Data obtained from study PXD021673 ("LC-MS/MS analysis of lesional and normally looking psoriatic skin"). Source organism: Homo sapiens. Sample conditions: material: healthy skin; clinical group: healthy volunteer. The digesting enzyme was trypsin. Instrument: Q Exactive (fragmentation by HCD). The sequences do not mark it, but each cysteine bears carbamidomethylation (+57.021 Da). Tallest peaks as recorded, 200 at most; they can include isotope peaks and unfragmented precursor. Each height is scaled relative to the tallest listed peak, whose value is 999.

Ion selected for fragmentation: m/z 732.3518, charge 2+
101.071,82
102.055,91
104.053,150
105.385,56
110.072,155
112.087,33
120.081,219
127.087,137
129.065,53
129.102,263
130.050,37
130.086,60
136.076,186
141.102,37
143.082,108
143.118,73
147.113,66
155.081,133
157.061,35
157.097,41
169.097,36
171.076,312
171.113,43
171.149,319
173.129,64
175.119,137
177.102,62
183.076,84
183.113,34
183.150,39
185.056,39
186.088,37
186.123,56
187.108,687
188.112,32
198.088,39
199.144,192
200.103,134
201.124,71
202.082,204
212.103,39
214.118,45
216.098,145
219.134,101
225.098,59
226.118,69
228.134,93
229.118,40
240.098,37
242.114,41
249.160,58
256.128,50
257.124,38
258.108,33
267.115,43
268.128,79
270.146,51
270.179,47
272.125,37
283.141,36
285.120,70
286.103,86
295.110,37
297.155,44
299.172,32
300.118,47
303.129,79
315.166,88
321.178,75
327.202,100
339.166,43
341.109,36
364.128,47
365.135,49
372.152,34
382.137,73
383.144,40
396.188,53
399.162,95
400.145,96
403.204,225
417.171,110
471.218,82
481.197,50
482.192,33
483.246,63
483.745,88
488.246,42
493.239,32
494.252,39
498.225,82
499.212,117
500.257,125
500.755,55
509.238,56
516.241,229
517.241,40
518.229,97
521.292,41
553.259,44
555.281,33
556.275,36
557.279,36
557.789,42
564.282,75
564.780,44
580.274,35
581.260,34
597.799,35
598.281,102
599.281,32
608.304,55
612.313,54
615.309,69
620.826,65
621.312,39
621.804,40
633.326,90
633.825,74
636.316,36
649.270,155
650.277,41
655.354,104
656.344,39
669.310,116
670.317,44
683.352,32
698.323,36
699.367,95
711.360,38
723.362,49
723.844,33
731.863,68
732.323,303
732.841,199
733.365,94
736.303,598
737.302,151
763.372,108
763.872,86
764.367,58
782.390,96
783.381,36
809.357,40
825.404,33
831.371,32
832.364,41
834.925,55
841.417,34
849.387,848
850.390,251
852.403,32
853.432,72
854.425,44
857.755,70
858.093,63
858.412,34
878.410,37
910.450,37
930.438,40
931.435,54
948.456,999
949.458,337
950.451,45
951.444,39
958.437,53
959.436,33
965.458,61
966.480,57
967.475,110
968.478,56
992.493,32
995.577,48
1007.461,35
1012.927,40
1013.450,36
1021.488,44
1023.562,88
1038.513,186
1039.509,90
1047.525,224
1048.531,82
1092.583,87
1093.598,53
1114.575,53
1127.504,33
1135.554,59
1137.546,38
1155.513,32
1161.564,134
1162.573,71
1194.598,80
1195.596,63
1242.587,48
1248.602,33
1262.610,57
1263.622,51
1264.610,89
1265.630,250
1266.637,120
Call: SNTNVVLSMDNNR
Match probability: 99%
Competing matches: none
Molecular formula: C57H98N20O23S
Monoisotopic mass: 1462.6834 Da
Precursor error: +3.8 ppm
Bond coverage: 10 of 12
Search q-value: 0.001
Measured neutral mass: 1462.689 Da
Peptide ends: one end was not made by the enzyme
Order not shown by the fragments: S1-N2
Ions assigned:
104.053 M immonium
112.087 R-NH3 immonium
175.119 y1
185.056 b2-NH3
202.082 b2
285.120 b3-H2O
286.103 b3-NH3
297.155 int. TNV-H2O
303.129 b3
315.166 int. TNV
399.162 b4-H2O
400.145 b4-NH3
403.204 y3
417.171 b4
488.246 a5
498.225 b5-H2O
499.212 b5-NH3
516.241 b5
517.241 b5 M+1
518.229 y4
598.281 b6-NH3
599.281 b6-NH3 M+1
615.309 b6
649.270 y5
650.277 y5 M+1
711.360 b7-NH3
736.303 y6
737.302 y6 M+1
831.371 y7-H2O
832.364 y7-NH3
849.387 y7
850.390 y7 M+1
930.438 y8-H2O
931.435 y8-NH3
948.456 y8
949.458 y8 M+1
1047.525 y9
1048.531 y9 M+1
1161.564 y10
1162.573 y10 M+1
1262.610 y11
1263.622 y11 M+1